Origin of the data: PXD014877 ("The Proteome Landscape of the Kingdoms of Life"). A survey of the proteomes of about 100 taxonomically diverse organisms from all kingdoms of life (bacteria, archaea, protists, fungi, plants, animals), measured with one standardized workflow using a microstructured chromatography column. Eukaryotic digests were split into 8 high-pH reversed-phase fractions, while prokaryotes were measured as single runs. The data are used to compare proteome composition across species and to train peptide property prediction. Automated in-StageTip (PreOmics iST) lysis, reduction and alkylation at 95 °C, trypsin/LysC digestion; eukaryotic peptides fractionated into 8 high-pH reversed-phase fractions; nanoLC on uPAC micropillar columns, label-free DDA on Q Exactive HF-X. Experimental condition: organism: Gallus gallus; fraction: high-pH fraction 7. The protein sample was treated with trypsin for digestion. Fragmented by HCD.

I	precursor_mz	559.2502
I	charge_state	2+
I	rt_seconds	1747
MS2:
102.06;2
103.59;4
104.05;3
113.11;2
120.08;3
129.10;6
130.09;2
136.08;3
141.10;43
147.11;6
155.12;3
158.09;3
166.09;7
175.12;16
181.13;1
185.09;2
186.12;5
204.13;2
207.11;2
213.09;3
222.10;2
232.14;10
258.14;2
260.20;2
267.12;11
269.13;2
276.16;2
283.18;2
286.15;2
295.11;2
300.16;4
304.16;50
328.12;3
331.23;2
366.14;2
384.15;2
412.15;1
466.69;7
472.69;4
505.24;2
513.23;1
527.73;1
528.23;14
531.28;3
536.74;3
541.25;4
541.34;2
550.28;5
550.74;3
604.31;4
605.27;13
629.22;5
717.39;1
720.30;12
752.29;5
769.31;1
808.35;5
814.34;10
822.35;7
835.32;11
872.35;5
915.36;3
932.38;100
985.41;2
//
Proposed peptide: K(+57.02)PDDWDER 85% or anything else 15%
Molecular formula: C47H68N14O18
Peaks accounted for: 102.06 imm E | 158.09 y_1-NH3 | 175.12 y_1 | 185.09 int PD-CO | 213.09 int PD | 283.18 b_2 | 286.15 y_2-H2O | 304.16 y_2 | 328.12 int PDD | 466.69 y_7++ | 513.23 b_4 | 605.27 y_4 | 629.22 int PDDWD | 720.30 y_5 | 814.34 b_6 | 835.32 y_6 | 915.36 y_7-NH3 | 932.38 y_7